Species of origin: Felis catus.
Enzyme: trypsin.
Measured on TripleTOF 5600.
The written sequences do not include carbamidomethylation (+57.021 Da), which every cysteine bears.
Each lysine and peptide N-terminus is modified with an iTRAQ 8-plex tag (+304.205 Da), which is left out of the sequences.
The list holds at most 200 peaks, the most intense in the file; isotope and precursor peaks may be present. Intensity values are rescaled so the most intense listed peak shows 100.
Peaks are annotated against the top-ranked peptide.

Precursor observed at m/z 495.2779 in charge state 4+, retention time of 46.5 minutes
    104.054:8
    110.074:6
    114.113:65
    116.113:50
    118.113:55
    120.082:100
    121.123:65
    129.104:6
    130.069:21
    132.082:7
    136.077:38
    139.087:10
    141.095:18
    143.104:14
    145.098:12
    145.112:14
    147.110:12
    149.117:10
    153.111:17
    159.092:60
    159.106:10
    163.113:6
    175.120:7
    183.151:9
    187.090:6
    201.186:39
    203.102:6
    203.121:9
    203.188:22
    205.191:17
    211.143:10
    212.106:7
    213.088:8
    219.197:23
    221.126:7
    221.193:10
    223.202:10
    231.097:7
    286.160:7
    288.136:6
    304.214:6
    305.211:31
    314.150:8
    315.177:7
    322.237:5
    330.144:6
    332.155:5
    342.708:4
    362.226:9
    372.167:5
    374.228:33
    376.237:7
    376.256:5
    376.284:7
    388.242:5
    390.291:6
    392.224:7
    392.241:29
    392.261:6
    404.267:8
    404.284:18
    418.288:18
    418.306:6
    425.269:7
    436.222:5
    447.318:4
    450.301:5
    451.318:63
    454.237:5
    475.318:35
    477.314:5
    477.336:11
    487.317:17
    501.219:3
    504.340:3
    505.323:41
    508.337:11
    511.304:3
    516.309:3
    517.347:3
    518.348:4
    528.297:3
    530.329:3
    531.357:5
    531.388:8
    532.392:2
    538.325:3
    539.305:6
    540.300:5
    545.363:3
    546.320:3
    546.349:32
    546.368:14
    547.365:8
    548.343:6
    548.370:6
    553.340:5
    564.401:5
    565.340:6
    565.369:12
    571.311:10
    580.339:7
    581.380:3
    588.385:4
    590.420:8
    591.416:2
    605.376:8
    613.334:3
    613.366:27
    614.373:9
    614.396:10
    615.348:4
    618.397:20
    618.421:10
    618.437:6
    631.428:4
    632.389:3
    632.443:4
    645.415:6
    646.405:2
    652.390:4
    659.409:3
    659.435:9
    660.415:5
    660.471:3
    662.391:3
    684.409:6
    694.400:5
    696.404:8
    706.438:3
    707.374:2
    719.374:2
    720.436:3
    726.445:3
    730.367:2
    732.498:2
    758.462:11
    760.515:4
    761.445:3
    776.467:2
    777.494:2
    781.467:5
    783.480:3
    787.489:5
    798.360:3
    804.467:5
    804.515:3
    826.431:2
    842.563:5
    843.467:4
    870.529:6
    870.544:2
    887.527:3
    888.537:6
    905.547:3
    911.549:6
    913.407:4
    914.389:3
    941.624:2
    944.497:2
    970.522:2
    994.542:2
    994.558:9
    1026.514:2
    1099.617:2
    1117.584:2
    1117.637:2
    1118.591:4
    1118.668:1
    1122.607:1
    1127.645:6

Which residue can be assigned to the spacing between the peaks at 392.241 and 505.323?
gap=113.082; residue=leucine or isoleucine (L/I); residue mass=113.084

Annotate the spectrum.
451.318 y1; 565.369 y2; 696.404 y3; 843.467 y4; 392.241 b1; 505.323 b2; 618.421 b3; 905.547 b5; 548.343 y2-NH3; 826.431 y4-NH3; 487.317 b2-H2O; 887.527 b5-H2O; 1117.637 b7-H2O; 477.336 a2; 590.420 a3; 104.054 imm. M; 159.092 imm. W; 305.211 whole tag; 114.113 tag reporter; 116.113 tag reporter; 118.113 tag reporter

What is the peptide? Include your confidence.
SLLWTETFMNK, 0.98

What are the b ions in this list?
b1, b2, b3 and b5.

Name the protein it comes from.
Integrin subunit alpha V (ITGAV, A0ABI7YCS4), residues 929 to 939.